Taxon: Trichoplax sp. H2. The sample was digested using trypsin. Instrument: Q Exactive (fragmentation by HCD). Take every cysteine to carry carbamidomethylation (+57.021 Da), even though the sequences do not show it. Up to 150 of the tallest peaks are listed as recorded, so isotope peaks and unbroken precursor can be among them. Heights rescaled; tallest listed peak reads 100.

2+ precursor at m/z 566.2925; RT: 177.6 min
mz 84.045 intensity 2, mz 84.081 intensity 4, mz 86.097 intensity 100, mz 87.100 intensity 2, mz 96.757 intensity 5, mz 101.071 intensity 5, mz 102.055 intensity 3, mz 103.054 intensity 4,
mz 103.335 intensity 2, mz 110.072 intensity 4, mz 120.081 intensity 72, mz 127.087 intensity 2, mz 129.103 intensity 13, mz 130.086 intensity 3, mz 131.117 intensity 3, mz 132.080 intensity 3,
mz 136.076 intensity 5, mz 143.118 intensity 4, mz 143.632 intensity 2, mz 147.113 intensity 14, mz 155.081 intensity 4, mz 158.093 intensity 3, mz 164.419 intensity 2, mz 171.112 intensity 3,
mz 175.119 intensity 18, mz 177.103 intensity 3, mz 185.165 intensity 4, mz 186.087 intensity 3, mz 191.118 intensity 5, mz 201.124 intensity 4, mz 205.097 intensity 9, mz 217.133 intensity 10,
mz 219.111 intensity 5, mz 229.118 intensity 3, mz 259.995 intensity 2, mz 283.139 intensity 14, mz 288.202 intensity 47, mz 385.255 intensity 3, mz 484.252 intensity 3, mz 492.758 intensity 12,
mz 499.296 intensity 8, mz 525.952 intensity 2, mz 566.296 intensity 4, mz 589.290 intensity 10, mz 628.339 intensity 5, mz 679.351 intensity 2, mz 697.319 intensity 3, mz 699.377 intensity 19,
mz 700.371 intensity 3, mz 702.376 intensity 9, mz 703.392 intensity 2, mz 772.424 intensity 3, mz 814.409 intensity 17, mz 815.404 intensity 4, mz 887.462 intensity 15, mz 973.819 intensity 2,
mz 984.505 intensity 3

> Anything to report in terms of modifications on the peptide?
No.

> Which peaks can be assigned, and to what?
y1 (175.119) | y2 (288.202) | y3 (385.255) | y4 (499.296) | y5 (628.339) | y6 (699.377) | y7 (814.409) | y9 (984.505) | y9(2+) (492.758) | b2 (205.097) | y1-NH3 (158.093) | a2 (177.103) | internal-GI-CO (143.118) | internal-GI (171.112) | internal-ID-CO (201.124) | internal-ID (229.118) | immonium E-H2O (84.045) | immonium L/I (86.097) | immonium E (102.055) | immonium F (120.081) | immonium L/I+i (87.100)

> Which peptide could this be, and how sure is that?
FGIDAENPIR
Estimated probability: 99%
Other candidates: n/a

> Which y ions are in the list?
y1, y2, y3, y4, y5, y6, y7 and y9.

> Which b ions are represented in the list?
b2.

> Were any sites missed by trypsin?
The peptide contains none.

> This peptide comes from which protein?
Cytosol aminopeptidase domain-containing protein (TRIADDRAFT_64124, B3S3I0, Trichoplax adhaerens), residues 442 to 451.